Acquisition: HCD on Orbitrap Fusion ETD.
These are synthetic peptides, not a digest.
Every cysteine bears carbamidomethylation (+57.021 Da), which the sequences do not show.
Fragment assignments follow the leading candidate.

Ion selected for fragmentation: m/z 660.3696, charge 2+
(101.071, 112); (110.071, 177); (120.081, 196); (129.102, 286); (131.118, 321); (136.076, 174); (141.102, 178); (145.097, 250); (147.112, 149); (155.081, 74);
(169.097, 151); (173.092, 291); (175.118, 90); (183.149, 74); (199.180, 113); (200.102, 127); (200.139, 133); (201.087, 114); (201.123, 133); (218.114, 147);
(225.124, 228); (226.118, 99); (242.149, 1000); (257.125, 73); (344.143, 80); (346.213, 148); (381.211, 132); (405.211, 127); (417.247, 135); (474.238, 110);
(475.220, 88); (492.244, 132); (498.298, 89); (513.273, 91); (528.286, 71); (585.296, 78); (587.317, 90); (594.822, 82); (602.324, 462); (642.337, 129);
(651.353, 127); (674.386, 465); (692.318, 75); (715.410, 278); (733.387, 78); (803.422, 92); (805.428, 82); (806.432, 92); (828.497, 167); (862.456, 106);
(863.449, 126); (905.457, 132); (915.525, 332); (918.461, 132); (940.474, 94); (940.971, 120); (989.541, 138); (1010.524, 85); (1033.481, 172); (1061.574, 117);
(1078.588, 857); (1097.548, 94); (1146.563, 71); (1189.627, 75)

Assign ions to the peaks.
218.114 (y2 +QA); 346.213 (y3 +K); 417.247 (y4 +A); 602.324 (y6 +GQ); 715.410 (y7 +L); 828.497 (y8 +L); 915.525 (y9 +S); 1078.588 (y10 +Y); 242.149 (b2 +IQ); 405.211 (b3 +Y); 492.244 (b4 +S); 200.102 (y2-H2O); 201.087 (y2-NH3); 585.296 (y6-NH3); 1061.574 (y10-NH3); 1189.627 (y11-NH3); 594.822 (y11-H2O²⁺); 225.124 (b2-NH3); 474.238 (b4-H2O); 475.220 (b4-NH3); 587.317 (b5-H2O); 200.139 (int AK); 201.123 (int SL); 257.125 (int GQA); 101.071 (Imm-Q); 136.076 (Imm-Y)

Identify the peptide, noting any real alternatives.
IQYSLLGQAKQA - firm, 99%

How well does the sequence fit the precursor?
Using the theoretical m/z of 660.3695, one obtains an error of +0.1 ppm.

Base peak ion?
That's b2 at m/z 242.149, in other words the first 2 residues (IQ), charge 1+.

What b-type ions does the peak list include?
b2, b3 and b4.

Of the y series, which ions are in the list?
y2, y3, y4, y6, y7, y8, y9 and y10.